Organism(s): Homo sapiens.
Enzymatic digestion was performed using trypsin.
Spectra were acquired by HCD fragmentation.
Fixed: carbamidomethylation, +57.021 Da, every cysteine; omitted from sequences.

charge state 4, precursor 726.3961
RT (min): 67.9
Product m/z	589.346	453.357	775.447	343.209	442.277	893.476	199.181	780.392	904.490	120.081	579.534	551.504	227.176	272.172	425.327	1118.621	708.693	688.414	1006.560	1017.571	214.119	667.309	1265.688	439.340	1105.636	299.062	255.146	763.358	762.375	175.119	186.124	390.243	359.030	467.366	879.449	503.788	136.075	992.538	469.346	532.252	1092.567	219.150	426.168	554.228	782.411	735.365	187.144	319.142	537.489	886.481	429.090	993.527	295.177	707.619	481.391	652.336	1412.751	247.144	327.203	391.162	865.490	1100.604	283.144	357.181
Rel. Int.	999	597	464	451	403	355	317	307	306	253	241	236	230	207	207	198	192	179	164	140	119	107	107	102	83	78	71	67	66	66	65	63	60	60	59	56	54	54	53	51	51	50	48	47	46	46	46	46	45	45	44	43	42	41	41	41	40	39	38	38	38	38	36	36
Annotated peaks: 175.12 [y1], 272.17 [y2], 343.21 [y3], 442.28 [y4], 589.35 [y5], 295.18 [y5 2+], 688.41 [y6], 775.45 [y7], 904.49 [y8], 1017.57 [y9], 1118.62 [y10], 1265.69 [y11], 1412.75 [y12], 227.18 [b2], 390.24 [b3], 652.34 [b5], 780.39 [b6], 893.48 [b7], 1006.56 [b8], 1105.64 [b9], 255.15 [y2-NH3], 886.48 [y8-H2O], 1100.60 [y10-H2O], 199.18 [a2], 186.12 [VN-CO internal], 214.12 [VN internal], 219.15 [VF-CO internal], 247.14 [VF internal], 319.14 [GNF internal], 327.20 [LVN internal], 391.16 [FDQ internal], 426.17 [YFD internal], 554.23 [YFDQ internal], 120.08 [immonium F], 136.08 [immonium Y]
Peptide call: IIYFDQILVNVGNFFTLESVFVAPR as its M+1 isotope (prob. 90%)
PTMs: none
Chemical formula: C140H209N31O36
Matched intensity: 69%
Cleavages seen: 19 of 24
Protein match: Cerebellin-4 (CBLN4, Q9NTU7)
Protein's organism: Homo sapiens
Precursor neutral mass: 2901.555 Da (M+1 peak)
Stretches of unproven order: F4-D5, N10-N13